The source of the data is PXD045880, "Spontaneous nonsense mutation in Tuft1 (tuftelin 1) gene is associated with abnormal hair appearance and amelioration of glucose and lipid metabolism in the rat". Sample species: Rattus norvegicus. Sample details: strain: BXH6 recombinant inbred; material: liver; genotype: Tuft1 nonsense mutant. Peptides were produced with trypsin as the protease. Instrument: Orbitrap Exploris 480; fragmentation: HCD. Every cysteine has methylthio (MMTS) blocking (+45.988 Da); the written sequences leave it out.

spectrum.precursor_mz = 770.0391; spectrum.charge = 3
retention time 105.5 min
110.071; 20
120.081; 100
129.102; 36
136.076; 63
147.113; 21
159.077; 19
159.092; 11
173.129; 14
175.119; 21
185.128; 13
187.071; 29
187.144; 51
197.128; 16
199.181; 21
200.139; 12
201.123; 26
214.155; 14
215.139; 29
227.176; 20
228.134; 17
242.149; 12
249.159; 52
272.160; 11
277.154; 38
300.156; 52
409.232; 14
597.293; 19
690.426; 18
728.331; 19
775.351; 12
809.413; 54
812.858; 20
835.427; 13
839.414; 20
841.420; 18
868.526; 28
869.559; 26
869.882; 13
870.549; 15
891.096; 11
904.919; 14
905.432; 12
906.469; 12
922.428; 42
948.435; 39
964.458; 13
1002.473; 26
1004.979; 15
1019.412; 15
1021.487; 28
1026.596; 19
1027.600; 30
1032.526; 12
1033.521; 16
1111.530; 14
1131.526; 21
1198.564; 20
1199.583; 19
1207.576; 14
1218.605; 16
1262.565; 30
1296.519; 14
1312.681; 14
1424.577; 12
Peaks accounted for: y1 +K (147.113) | y13++ (812.858) | y15++ +AL (904.919) | y16++ +S (948.435) | y17++ +L (1004.979) | b2 +DA (187.071) | b3 +L (300.156) | y1-H2O (129.102) | a2 (159.077) | a3 (272.160) | imm(H) (110.071) | imm(Y) (136.076)
Sequence: DALLSALSIQNYHLECNETK
Conf.: fairly high, 90%
Elemental formula: C98H158N26O34S2
Error: +3.4 ppm
Matched intensity: 23%
From protein: Spectrin beta chain (Sptbn1, A6JQC5)
Species: Rattus norvegicus
Observed mass: 2307.095 Da